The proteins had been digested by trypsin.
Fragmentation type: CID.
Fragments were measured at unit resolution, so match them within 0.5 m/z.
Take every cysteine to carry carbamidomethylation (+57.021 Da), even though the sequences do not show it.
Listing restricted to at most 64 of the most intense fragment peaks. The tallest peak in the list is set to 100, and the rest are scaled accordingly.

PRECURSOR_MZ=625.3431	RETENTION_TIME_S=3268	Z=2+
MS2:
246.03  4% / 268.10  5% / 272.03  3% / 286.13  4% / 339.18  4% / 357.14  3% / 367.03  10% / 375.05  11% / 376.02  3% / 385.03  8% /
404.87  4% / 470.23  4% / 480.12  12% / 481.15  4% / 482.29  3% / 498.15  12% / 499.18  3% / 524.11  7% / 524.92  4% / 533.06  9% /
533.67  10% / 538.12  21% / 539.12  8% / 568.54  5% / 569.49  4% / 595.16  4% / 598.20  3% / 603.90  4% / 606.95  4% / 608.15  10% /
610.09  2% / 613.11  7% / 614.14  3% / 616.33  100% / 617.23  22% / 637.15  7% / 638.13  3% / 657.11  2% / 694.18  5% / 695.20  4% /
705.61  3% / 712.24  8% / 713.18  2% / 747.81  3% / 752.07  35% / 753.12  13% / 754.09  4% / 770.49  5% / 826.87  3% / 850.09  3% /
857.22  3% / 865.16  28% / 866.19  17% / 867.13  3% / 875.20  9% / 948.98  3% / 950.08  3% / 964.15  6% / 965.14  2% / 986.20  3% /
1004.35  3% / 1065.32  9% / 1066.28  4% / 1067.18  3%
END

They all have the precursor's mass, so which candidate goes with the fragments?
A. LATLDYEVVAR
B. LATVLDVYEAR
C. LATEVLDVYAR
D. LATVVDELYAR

Answer: B
The b and y ion matches total 8 for A, 18 for B, 8 for C and 10 for D.

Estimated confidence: very high, 99%
Fragment assignments: 246.03 is y2 | 367.03 is b4-H2O | 375.05 is y3 | 376.02 is y3 isotope | 385.03 is b4 | 480.12 is b5-H2O | 481.15 is b5-H2O isotope | 498.15 is b5 | 499.18 is b5 isotope | 533.67 is y9++ | 538.12 is y4 | 539.12 is y4 isotope | 595.16 is b6-H2O | 613.11 is b6 | 614.14 is b6 isotope | 616.33 is precursor-H2O++ | 637.15 is y5 | 638.13 is y5 isotope | 694.18 is b7-H2O | 712.24 is b7 | 713.18 is b7 isotope | 752.07 is y6 | 753.12 is y6 isotope | 857.22 is b8-H2O | 865.16 is y7 | 866.19 is y7 isotope | 875.20 is b8 | 1004.35 is b9 | 1065.32 is y9 | 1066.28 is y9 isotope